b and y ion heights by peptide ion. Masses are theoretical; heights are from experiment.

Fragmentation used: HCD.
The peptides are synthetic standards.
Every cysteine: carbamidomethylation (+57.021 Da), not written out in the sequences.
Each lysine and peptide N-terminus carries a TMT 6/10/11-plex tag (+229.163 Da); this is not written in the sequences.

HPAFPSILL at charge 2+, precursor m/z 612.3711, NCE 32
132.102 3 y1
245.186 39 y2
341.697 53 b4 2+
367.229 53 b1
390.224 14 b5 2+
433.740 73 b6 2+
464.282 2 b2
490.282 14 b7 2+
535.319 45 b3
542.355 11 y5
546.824 5 b8 2+
682.387 100 b4
689.423 2 y6
866.472 23 b6
979.556 23 b7
1092.640 2 b8

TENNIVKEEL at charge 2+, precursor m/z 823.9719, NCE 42
132.102 2 y1
331.218 38 b1
460.260 36 b2
480.302 4 y6 2+
537.324 3 y7 2+
574.303 35 b3
629.382 15 b7 2+
688.346 100 b4
693.903 15 b8 2+
747.445 38 y4
758.425 10 b9 2+
801.430 61 b5
846.513 29 y5
900.499 35 b6
959.597 8 y6
1073.640 5 y7
1187.683 4 y8
1316.726 2 y9

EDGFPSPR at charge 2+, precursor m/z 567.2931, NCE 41
175.119 43 y1
272.172 21 y2
359.213 20 b1
456.257 24 y4
474.240 49 b2
531.261 48 b3
603.325 5 y5
660.346 100 y6
678.330 95 b4
775.382 28 b5
862.414 18 b6

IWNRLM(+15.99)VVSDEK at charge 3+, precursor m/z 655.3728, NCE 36
343.254 41 b1
354.192 1 y4 2+
376.276 49 y1
400.242 26 b4 2+
403.727 1 y5 2+
456.784 5 b5 2+
505.318 93 y2
529.334 17 b2
530.302 10 b6 2+
579.836 7 b7 2+
620.345 47 y3
629.371 20 b8 2+
643.377 13 b3
672.887 8 b9 2+
707.377 100 y4
718.392 3 y10 2+
730.400 29 b10 2+
794.921 5 b11 2+
799.478 3 b4
806.446 52 y5
811.432 20 y11 2+
905.514 70 y6
912.562 3 b5
1052.550 2 y7
1059.597 2 b6

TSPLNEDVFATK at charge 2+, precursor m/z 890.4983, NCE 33
331.218 68 b1
376.276 56 y1
418.250 100 b2
477.323 58 y2
515.303 2 b3
548.361 53 y3
628.387 21 b4
681.877 8 y10 2+
695.429 57 y4
725.393 5 y11 2+
742.430 20 b5
794.497 64 y5
871.472 20 b6
909.524 25 y6
986.499 72 b7
1038.567 14 y7
1085.568 26 b8
1152.610 19 y8
1232.636 21 b9
1265.694 6 y9
1303.673 15 b10
1362.747 37 y10
1404.721 7 b11
1449.779 16 y11

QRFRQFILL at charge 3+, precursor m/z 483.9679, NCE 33
120.081 37 Imm-F
132.102 56 y1
245.186 44 y2
257.669 15 b2 2+
409.253 11 b4 2+
473.283 11 b5 2+
546.817 67 b6 2+
603.359 100 b7 2+
659.901 52 b8 2+
936.567 4 y7

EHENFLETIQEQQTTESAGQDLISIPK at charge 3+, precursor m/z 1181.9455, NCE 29
359.213 1 b1
376.276 10 y1
443.716 3 b5 2+
473.328 100 y2
496.272 2 b2
500.258 2 b6 2+
564.780 3 b7 2+
586.413 8 y3
615.304 4 b8 2+
625.314 3 b3
673.445 26 y4
735.875 2 b10 2+
739.357 4 b4
786.529 10 y5
800.396 4 b11 2+
886.426 6 b5
899.613 6 y6
928.455 4 b13 2+
978.979 3 b14 2+
999.510 9 b6
1014.640 7 y7
1094.024 2 b16 2+
1128.552 16 b7
1137.540 2 b17 2+
1142.698 1 y8
1199.720 10 y9
1229.600 7 b8
1265.598 2 b20 2+
1270.757 3 y10
1323.112 4 b21 2+
1342.684 10 b9
1357.789 7 y11
1470.743 9 b10
1486.831 3 y12
1587.879 2 y13
1599.785 5 b11
1688.927 2 y14
1727.844 4 b12

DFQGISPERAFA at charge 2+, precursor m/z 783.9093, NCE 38
237.123 12 y2
308.160 1 y3
345.197 100 b1
464.262 50 y4
492.266 26 b2
620.324 29 b3
630.333 18 b9 2+
665.851 3 b10 2+
677.346 55 b4
690.357 14 y6
739.385 4 b11 2+
777.389 12 y7
790.430 31 b5
877.462 30 b6
890.473 4 y8
947.495 13 y9
1075.553 8 y10
1103.557 5 b8
1222.621 26 y11

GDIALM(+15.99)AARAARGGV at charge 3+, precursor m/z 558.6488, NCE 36
118.086 11 y1
175.108 7 y2
232.129 4 y3
287.192 4 b1
343.706 4 y7 2+
379.225 11 y8 2+
402.219 39 b2
414.744 18 y9 2+
459.267 11 y5
515.303 36 b3
530.305 29 y6
572.821 4 b9 2+
580.322 4 y12 2+
586.340 100 b4
636.864 11 y13 2+
699.424 39 b5

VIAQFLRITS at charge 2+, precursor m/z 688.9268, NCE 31
329.239 100 b1
529.340 100 b7 2+
636.406 100 b9 2+
1048.615 50 y9

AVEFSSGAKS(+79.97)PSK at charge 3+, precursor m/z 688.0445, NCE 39
301.207 50 b1
376.276 44 y1
400.276 36 b2
463.308 10 y2
529.318 40 b3
560.361 100 y3
606.841 2 y7 2+
650.357 3 y8 2+
668.387 28 b9 2+
676.387 16 b4
693.873 4 y9 2+
763.419 7 b5
850.451 5 b6
907.472 8 b7
978.509 8 b8

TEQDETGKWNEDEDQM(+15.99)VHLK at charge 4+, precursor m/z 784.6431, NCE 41
313.713 44 y3 2+
331.218 10 b1
363.247 3 y4 2+
376.276 98 y1
436.765 2 y5 2+
460.260 17 b2
489.360 100 y2
588.319 9 b3
626.419 57 y3
674.361 26 b8 2+
703.346 30 b4
725.487 13 y4
767.401 10 b9 2+
801.885 1 y11 2+
824.423 11 b10 2+
832.389 12 b5
888.944 7 b11 2+
933.436 4 b6
946.457 16 b12 2+
990.458 2 b7
1010.979 5 b13 2+
1068.492 20 b14 2+
1132.521 8 b15 2+
1206.039 1 b16 2+